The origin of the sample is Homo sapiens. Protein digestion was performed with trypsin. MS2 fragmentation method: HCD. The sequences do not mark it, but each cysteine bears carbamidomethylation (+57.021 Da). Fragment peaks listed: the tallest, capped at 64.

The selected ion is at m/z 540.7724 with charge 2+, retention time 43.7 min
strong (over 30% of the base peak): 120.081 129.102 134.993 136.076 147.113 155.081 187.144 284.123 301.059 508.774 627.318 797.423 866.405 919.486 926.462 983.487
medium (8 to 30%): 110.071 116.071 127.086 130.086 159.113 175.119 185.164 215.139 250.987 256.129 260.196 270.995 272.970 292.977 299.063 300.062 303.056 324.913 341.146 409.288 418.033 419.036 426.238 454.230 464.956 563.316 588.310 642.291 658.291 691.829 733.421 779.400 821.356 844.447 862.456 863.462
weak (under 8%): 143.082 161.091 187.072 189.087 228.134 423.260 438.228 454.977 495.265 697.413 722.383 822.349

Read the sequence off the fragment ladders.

The precursor has m/z 540.7724 and charge 2+, which gives a neutral mass of 1079.530 Da.

We read the y series from the C-terminus, starting from water plus a proton (19.018):
y1 147.113: +128.095 = K
y2 260.196: +113.083 = L/I
y3 423.260: +163.064 = Y
y5 627.318: +204.058 = a gap consistent with G + M(+15.99)
y7 797.423: +170.105 = a gap consistent with A + V, or G + L/I
y8 926.462: +129.039 = E
y9 983.487: +57.025 = G
MH+ minus the last y ion: 97.05 = P

The b series goes from the N-terminus, and its starting value is a proton (1.007):
b2 155.081: +154.074 = a gap consistent with G + P
b3 284.123: +129.042 = E
b4 341.146: +57.023 = G
b5 454.230: +113.084 = L/I
b7 658.291: +204.061 = a gap consistent with G + M(+15.99)
b8 821.356: +163.065 = Y
From the final b ion to the full peptide (MH+, water subtracted): 241.17 = a gap consistent with K + L/I

What the steps support is PGEGL<204.061>YLK; they leave the rest open. Read L as L or I.

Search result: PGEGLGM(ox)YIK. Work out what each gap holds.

204.061: GM(ox), 204.057 by calculation
Its calculated mass is 1079.532 Da, and the precursor gives 1079.530.

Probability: 0.99
Ion assignments:
147.11 → y_1
260.20 → y_2
423.26 → y_3
627.32 → y_5
797.42 → y_7
926.46 → y_8
983.49 → y_9
155.08 → b_2
284.12 → b_3
341.15 → b_4
454.23 → b_5
658.29 → b_7
821.36 → b_8
129.10 → y_1-H2O
130.09 → y_1-NH3
563.32 → y_5-CH4SO
733.42 → y_7-CH4SO
919.49 → y_9-CH4SO
127.09 → a_2
256.13 → a_3
426.24 → a_5
508.77 → precursor-CH4SO^2+
187.07 → int GE
228.13 → int GLG
136.08 → Y immonium